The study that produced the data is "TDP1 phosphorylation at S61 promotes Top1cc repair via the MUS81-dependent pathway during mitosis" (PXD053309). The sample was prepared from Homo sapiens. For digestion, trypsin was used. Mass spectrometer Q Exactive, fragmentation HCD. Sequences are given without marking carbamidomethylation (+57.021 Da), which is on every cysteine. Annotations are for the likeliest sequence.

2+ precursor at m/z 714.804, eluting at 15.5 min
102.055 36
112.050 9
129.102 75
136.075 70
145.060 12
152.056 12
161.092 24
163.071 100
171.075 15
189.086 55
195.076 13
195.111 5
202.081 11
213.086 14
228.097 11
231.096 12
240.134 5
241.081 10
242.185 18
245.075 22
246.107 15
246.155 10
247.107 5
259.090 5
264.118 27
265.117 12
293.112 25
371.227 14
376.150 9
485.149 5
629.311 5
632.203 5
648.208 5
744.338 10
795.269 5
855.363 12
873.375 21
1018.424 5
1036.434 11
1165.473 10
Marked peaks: 102.055: imm E; 136.075: imm Y; 145.060: y2-18; 161.092: internal TS-28; 163.071: y2; 171.075: internal TS-18; 189.086: internal TS; 213.086: internal ET-18; 231.096: internal ET; 241.081: internal EE-18; 242.185: b2; 245.075: internal ED; 246.107: y3-18; 259.090: internal EE; 264.118: y3; 265.117: internal EY-28; 293.112: internal EY; 371.227: b3; 629.311: b5; 744.338: b6; 855.363: b7-18; 873.375: b7; 1018.424: b8-18; 1036.434: b8
Top hit: LKEEEDEYETSG (very high)
Elemental formula: C59H89N13O28
Calculated monoisotopic mass: 1427.5940 Da
Backbone bonds with an ion: 8 of 11
Organism: Homo sapiens
Cleavage: one end was not made by the enzyme
Stretches of unproven order: L1-K2, S11-G12